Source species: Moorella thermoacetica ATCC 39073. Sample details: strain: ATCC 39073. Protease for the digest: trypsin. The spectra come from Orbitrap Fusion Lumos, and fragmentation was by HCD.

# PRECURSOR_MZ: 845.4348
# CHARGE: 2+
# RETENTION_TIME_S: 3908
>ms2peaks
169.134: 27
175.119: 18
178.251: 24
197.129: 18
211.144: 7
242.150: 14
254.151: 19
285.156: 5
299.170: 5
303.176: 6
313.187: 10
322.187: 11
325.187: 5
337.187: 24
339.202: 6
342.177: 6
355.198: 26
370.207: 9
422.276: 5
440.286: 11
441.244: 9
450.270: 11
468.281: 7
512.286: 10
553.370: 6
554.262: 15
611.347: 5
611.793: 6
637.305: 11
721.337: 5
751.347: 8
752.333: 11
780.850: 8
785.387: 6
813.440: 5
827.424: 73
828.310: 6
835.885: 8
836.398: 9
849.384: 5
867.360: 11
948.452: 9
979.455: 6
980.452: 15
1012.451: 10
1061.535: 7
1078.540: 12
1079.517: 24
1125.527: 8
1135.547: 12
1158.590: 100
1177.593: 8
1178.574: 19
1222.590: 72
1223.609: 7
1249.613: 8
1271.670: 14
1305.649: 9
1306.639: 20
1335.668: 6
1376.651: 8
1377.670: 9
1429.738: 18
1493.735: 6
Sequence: AAVAAGAVVIDN[+0.9840]SNNFR (prob. 0.90)
Calculated monoisotopic mass: 1688.8482 Da
Matched intensity: 23%
Backbone bonds with an ion: 12 of 16
Measured neutral mass: 1688.855 Da
Order not fixed by the main ion series: A1-V3, S13-N15
Peak annotations: 175.119 [y(1)], 322.187 [y(2)], 637.305 [y(5)], 752.333 [y(6)], 867.360 [y(7)], 980.452 [y(8)], 1079.517 [y(9)], 1178.574 [y(10)], 1249.613 [y(11)], 1306.639 [y(12)], 1377.670 [y(13)], 242.150 [b(3)], 313.187 [b(4)], 441.244 [b(6)], 512.286 [b(7)], 611.347 [b(8)], 299.170 [internal-VAAG]
Looks chimeric with: PVGTLPLYQAM[+15.9949]AEAGR, 2+, precursor 845.44. Ions: 197.129 [b(2)], 254.151 [b(3)], 303.176 [y(3)], 355.198 [b(4)], 468.281 [b(5)], 849.384 [y(8)], 1012.451 [y(9)], 1222.590 [y(11)], 1335.668 [y(12)], 1493.735 [y(14)]